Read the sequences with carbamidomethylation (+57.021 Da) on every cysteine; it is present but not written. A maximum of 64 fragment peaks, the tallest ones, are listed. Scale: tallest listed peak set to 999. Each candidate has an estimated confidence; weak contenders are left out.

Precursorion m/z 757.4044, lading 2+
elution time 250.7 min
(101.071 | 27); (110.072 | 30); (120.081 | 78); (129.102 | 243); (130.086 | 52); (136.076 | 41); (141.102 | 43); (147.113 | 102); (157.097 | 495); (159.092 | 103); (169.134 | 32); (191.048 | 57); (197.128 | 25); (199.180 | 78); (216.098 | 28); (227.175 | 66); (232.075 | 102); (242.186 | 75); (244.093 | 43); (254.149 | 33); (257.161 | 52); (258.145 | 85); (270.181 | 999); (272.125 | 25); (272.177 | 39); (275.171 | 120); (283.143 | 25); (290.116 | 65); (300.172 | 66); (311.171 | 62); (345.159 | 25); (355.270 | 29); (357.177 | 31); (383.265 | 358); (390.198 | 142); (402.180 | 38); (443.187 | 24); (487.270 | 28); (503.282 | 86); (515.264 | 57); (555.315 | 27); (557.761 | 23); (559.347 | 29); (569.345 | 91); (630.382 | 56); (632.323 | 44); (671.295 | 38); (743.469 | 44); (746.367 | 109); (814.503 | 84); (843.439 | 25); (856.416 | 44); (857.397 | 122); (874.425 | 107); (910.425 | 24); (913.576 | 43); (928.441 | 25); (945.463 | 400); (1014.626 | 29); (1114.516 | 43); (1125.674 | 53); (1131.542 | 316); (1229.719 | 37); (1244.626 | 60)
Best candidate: [Carbamyl]-LLLWAQNELDQK - 99%
Modified residues: carbamylation on the N-terminus
Theoretical neutral mass: 1512.7936 Da
Explained intensity: 79%
Cleavages seen: 11 of 11
Protein: Glucose-induced degradation protein 8 homolog (GID8, Q9NWU2)
Position in protein: 198-209
Precursor neutral mass: 1512.794 Da
Order taken from the database: none
Peak annotations:
b2: 270.181
b1: 157.097
y8: 945.463
b3: 383.265
y9: 1131.542
a1: 129.102
y3: 390.198
y7-NH3: 857.397
y2: 275.171
y6: 746.367
y7: 874.425
immonium W: 159.092
y1: 147.113
b4: 569.345
y4: 503.282
y2-NH3: 258.145
int. LL-CO: 199.180
a2: 242.186
int. LW: 300.172
int. LL: 227.175
y10: 1244.626
y1-NH3: 130.086
y2-H2O: 257.161
y5: 632.323
y7-H2O: 856.416
y9-NH3: 1114.516
int. NE: 244.093
int. LW-CO: 272.177
int. NEL: 357.177
a3: 355.270
int. NE-CO: 216.098
immonium Q: 101.071
y8-NH3: 928.441
int. AQNE: 443.187
y9-NH3 2+: 557.761

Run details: Source species: Homo sapiens. Proteins were proteolysed with trypsin. Fragmentation type: HCD.